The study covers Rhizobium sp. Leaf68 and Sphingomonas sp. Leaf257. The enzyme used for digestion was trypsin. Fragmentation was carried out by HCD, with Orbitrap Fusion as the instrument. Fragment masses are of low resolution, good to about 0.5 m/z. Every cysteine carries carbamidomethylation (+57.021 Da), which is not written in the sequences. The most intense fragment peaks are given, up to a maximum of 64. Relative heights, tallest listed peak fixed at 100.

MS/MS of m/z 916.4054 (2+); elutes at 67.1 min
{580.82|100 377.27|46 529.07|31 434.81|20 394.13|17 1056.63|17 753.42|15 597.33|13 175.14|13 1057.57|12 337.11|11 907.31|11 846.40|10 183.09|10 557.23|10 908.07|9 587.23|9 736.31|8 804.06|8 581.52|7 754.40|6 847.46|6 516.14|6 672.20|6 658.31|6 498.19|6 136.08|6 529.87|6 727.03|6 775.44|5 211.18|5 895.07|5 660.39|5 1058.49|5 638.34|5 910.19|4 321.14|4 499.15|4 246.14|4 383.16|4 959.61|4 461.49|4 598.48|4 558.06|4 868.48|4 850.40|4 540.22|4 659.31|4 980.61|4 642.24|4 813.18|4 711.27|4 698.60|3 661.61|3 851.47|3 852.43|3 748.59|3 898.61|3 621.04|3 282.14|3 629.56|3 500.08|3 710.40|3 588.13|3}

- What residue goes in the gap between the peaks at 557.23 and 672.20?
  Here the gap is 114.97, a match for aspartate (D) with its residue mass of 115.03.

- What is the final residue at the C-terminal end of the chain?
  R = arginine.

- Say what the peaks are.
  [(136.08, "immonium Y"), (175.14, "y1"), (246.14, "y2"), (337.11, "b3"), (377.27, "b4-17"), (394.13, "b4"), (434.81, "y7^2+"), (557.23, "b5"), (558.06, "b5 isotope"), (580.82, "y9^2+"), (597.33, "y5"), (598.48, "y5 isotope"), (672.20, "b6"), (736.31, "y6-17"), (753.42, "y6"), (754.40, "y6 isotope"), (850.40, "y7-18"), (868.48, "y7"), (907.31, "p-18^2+")]

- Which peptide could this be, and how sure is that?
  - [-17.0265]-QPQGYDYEDRGFFAR - 0.99